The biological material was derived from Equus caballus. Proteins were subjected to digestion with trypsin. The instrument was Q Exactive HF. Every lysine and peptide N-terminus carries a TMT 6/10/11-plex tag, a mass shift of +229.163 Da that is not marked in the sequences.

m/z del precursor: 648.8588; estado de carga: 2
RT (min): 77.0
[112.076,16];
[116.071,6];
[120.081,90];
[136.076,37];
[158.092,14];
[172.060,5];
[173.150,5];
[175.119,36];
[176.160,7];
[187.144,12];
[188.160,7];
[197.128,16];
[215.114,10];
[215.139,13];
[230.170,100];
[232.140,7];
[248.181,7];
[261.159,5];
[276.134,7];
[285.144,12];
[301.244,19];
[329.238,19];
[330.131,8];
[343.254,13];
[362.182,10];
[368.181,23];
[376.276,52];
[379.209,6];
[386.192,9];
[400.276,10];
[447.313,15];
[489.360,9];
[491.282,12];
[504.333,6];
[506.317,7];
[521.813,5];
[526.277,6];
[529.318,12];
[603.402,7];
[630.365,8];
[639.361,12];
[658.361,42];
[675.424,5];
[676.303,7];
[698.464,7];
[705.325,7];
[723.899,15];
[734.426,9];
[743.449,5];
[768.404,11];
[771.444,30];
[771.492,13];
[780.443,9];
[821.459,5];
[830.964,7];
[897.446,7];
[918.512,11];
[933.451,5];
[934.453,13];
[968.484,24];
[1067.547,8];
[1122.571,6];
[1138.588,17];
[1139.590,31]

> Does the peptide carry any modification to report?
No, none to report.

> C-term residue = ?
Arginine, written R.

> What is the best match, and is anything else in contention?
VAEEIFFGR (prob. 0.99)

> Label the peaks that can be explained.
y1+ 175.119, y2+ 232.140, y3+ 379.209, y4+ 526.277, y5+ 639.361, y6+ 768.404, y7+ 897.446, y8+ 968.484, b1+ 329.238, b2+ 400.276, b3+ 529.318, b4+ 658.361, b5+ 771.444, b6+ 918.512, y1-NH3+ 158.092, y2-NH3+ 215.114, y3-NH3+ 362.182, a1+ 301.244, a4+ 630.365, a5+ 743.449, internal AEE 330.131, imm. F 120.081, tag ion 230.170

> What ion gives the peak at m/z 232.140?
Identity of m/z 232.140: y2+ - the last 2 residues (GR), charge 1+.

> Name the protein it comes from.
AFG3 like matrix AAA peptidase subunit 2 (AFG3L2, A0A3Q2GTN7), residues 665 to 673.

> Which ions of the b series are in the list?
b1, b2, b3, b4, b5 and b6.

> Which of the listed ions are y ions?
y1, y2, y3, y4, y5, y6, y7 and y8.